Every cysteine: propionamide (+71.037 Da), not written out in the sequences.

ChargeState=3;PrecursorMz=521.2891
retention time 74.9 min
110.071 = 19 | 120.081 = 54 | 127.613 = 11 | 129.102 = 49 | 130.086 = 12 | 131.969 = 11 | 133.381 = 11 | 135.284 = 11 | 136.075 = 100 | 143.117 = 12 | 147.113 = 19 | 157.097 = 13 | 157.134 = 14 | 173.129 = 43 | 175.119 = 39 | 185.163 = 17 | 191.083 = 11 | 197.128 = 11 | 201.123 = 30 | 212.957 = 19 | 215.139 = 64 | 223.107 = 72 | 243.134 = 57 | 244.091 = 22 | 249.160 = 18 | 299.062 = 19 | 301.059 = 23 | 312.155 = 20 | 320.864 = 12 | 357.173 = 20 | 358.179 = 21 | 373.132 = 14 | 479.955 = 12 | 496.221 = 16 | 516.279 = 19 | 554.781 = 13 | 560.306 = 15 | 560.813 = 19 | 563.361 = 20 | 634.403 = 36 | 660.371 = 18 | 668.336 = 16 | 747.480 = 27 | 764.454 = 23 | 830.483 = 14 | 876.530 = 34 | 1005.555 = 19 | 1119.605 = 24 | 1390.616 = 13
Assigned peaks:
147.113 y1 +K
563.361 y4 +FLK[+27.9949]
634.403 y5 +A
747.480 y6 +I
876.530 y7 +E
1005.555 y8 +E
1119.605 y9 +N
560.306 y9^2+
660.371 y11^2+ +SL
243.134 b2 +IE
129.102 y1-18
130.086 y1-17
312.155 b3-18
668.336 b6-18
215.139 a2
120.081 imm(F)
Suggested sequence: IESLNEEIAFLK[+27.9949]K
Match confidence: 25%
Measured neutral mass: 1560.845 Da

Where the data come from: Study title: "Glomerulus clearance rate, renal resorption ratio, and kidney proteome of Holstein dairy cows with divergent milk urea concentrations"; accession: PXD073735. Sampled organism(s): Bos taurus. Recorded for this sample: strain: German Holstein; material: kidney cortex and medulla; medium: total mixed ration, 15% crude protein. Proteins were cut into peptides with trypsin. Instrument of acquisition: Q Exactive HF.